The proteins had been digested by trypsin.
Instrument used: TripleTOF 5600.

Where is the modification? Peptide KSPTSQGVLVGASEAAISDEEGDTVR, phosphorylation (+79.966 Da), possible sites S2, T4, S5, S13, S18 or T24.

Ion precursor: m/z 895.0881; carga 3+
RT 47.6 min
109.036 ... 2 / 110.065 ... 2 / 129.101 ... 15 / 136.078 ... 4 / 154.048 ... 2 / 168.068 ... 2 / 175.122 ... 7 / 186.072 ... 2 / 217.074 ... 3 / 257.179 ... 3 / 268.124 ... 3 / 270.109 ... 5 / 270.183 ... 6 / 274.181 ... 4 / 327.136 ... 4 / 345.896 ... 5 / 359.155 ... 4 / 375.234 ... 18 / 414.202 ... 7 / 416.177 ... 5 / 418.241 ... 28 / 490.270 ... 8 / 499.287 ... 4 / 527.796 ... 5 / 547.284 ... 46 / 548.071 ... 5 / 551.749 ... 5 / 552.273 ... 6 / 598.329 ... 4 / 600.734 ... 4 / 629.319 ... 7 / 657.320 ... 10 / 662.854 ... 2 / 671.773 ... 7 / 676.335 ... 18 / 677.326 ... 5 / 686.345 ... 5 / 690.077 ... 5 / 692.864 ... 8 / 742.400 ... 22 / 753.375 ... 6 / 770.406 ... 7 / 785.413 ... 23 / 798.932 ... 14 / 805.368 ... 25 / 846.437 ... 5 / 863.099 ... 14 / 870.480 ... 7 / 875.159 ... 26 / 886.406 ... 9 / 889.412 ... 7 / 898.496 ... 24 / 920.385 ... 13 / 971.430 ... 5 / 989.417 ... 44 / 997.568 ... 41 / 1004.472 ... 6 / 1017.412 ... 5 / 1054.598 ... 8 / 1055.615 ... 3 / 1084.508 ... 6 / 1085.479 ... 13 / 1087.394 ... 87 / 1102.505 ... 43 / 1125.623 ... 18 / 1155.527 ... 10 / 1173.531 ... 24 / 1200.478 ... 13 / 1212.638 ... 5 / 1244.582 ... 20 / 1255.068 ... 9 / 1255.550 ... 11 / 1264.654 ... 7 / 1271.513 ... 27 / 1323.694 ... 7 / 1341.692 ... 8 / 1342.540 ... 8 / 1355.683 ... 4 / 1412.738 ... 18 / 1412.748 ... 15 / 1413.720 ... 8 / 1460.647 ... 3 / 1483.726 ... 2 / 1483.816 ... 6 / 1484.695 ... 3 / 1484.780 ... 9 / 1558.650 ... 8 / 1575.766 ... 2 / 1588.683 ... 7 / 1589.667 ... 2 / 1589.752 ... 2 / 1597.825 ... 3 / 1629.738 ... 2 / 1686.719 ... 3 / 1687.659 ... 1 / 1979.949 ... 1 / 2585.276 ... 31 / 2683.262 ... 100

There is a fit between b16++ at 742.400, y9 at 1087.394 and y11 at 1271.513 and S18, and none between b16++ at 742.400, y9 at 1087.394 and y11 at 1271.513 and S13. Placement on S18 fits y3 at 375.234, y5 at 547.284 and y7 at 805.368; placement on T24 does not. Looking at b10 at 997.568, y9 at 1087.394 and y11 at 1271.513, the match is with S18, not with S5. The answer is S18, corresponding to KSPTSQGVLVGASEAAIS[+79.9663]DEEGDTVR.

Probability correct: 99%
Peak annotations:
175.12	y1
375.23	y3
490.27	y4
547.28	y5
676.34	y6
805.37	y7
920.39	y8
1087.39	y9
1200.48	y10
600.73	y10++
1271.51	y11
1342.54	y12
671.77	y12++
1558.65	y14
629.32	b6
686.35	b7
785.41	b8
898.50	b9
997.57	b10
499.29	b10++
1054.60	b11
527.80	b11++
1125.62	b12
1212.64	b13
1341.69	b14
1412.74	b15
742.40	b16++
798.93	b17++
1004.47	b20++
1255.07	b25++
989.42	y9-H3PO4
1102.51	y10-H3PO4
551.75	y10-H3PO4++
1173.53	y11-H3PO4
1244.58	y12-H3PO4
1460.65	y14-H3PO4
1588.68	y16-H3PO4
598.33	b13-NH3++
1323.69	b14-H2O
889.41	prec-NH3+++
270.18	int(GVL)
359.16	int(ASEA)